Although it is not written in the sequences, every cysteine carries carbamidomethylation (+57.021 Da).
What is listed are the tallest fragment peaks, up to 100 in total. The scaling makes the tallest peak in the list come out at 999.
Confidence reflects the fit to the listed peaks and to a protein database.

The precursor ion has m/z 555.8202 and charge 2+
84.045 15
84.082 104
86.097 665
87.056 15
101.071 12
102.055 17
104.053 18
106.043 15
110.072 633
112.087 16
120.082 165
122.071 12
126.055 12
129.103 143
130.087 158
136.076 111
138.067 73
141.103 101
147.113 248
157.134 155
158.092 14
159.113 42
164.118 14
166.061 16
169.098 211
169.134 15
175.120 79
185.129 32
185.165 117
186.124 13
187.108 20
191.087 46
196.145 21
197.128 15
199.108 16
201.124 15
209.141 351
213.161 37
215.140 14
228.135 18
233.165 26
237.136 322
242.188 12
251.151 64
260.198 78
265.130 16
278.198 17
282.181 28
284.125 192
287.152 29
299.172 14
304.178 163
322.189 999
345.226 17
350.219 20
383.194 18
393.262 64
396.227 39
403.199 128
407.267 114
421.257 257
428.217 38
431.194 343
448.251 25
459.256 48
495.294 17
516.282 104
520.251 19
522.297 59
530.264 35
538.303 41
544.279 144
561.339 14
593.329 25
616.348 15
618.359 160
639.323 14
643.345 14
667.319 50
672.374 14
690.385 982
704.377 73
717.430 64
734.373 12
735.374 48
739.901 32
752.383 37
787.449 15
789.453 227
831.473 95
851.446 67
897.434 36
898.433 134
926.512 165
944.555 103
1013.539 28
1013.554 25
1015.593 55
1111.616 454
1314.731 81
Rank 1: ALHVPADFIK, very strong, 99%
Mods: none; Calculated mass: 1109.6233 Da; Intensity explained: 72%; Cleavages seen: 8 of 9; Organism: Streptomyces rimosus; Measured neutral mass: 1109.626 Da; Order not fixed by the main ion series: A1-L2
Fragment matches:
322.189  b3
690.385  y6
86.097  L/I immonium
110.072  H immonium
209.141  internal HV-CO
431.194  internal PADF
237.136  internal HV
421.257  b4
147.113  y1
789.453  y7
169.098  internal PA
284.125  internal PAD
120.082  F immonium
926.512  y8
304.178  b3-H2O
130.087  y1-NH3
157.134  a2
544.279  internal PADFI
129.103  y1-H2O
407.267  y3
84.082  K-NH3 immonium
141.103  internal PA-CO
260.198  y2
704.377  b7
851.446  b8
393.262  a4
251.151  internal LH
522.297  y4
185.129  b2
593.329  y5
350.219  internal LHV
383.194  internal VPAD
169.134  internal VP-CO
197.128  internal VP
672.374  y6-H2O
242.188  y2-H2O

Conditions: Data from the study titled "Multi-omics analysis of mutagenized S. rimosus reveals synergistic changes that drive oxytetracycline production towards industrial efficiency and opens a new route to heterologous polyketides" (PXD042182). Sample from Streptomyces rimosus subsp. rimosus. Sample details: material: cells. Digestion: trypsin. Mass spectrometer: Q Exactive HF. Note that fragments of known charge are reported as if singly charged.